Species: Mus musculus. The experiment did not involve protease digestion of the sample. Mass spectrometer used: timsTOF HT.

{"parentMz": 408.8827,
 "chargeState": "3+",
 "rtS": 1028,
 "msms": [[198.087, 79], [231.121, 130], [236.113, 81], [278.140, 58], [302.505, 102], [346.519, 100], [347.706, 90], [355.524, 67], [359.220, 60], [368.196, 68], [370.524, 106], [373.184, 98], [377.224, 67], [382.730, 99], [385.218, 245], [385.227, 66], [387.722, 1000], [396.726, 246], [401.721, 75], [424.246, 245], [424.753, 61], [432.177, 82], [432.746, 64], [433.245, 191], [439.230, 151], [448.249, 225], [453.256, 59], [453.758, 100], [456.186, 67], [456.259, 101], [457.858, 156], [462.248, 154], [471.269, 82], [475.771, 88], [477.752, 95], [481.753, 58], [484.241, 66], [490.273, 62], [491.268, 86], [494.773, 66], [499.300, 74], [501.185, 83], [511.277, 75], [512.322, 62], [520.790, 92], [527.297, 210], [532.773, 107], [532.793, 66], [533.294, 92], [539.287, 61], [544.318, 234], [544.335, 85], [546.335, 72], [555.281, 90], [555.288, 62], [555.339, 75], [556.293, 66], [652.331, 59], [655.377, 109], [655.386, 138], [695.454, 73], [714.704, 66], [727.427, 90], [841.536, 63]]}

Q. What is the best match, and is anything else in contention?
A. RLDAAKHMWP (confidence 0.99)

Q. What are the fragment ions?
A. 385.218 b3+ +RLD; 456.259 b4+ +A; 527.297 b5+ +A; 655.386 b6+ +K; 396.726 b7++ +H; 462.248 b8++ +M; 555.288 b9++ +W; 368.196 b3-NH3+; 439.230 b4-NH3+; 387.722 b7-H2O++; 499.300 a5+

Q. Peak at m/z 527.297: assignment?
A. That's b5+ at m/z 527.297, in other words the first 5 residues (RLDAA), charge 1+.

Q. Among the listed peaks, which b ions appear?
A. b3, b4, b5, b6, b7, b8 and b9.

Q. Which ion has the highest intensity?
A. The signal at m/z 387.722 corresponds to b7-H2O++, namely the first 7 residues (RLDAAKH), charge 2+ after loss of water.

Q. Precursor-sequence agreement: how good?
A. By calculation the m/z is 408.8817, which means an error of +2.4 ppm.